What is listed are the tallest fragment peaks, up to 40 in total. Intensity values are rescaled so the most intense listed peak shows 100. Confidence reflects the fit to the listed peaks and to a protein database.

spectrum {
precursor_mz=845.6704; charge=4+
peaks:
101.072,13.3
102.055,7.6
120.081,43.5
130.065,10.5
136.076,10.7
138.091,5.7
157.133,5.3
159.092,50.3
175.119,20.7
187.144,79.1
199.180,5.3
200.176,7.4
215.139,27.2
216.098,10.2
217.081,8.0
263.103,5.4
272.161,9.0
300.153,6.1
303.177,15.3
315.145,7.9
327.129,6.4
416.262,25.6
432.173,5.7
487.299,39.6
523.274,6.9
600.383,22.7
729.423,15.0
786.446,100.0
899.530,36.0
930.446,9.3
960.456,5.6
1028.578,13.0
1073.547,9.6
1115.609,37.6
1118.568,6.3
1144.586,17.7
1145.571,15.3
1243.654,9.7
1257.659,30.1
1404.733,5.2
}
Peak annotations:
175.119,y1 +R
303.177,y2 +Q
416.262,y3 +L
487.299,y4 +A
600.383,y5 +L
729.423,y6 +E
786.446,y7 +G
899.530,y8 +I
1028.578,y9 +E
1115.609,y10 +S
1243.654,y11 +Q
215.139,b2 +TL
272.161,b3 +G
960.456,b8
1073.547,b9 +L
1144.586,b10 +A
1257.659,b11 +L
1404.733,b12 +F
187.144,a2
216.098,int SQ
217.081,int TD
263.103,int FD
300.153,int EIG
315.145,int WQ
432.173,int DSQT
101.072,immonium Q
102.055,immonium E
120.081,immonium F
159.092,immonium W
Leading candidate: TLGFFEHQLALFDSQTDWQSEIGELALQR (secure)
Modified residues: none
Elemental formula: C153H227N39O48
Cleavages seen: 18 of 28
Source protein: Putative RNase YutE (yutE, O32126)
Protein positions: 12-40
Organism: Bacillus subtilis
Measured neutral mass: 3378.652 Da

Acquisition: Material from Bacillus subtilis subsp. subtilis str. 168 was analysed. Experimental condition: strain: 168. The proteins were cleaved with trypsin. Analysis was carried out on Q Exactive.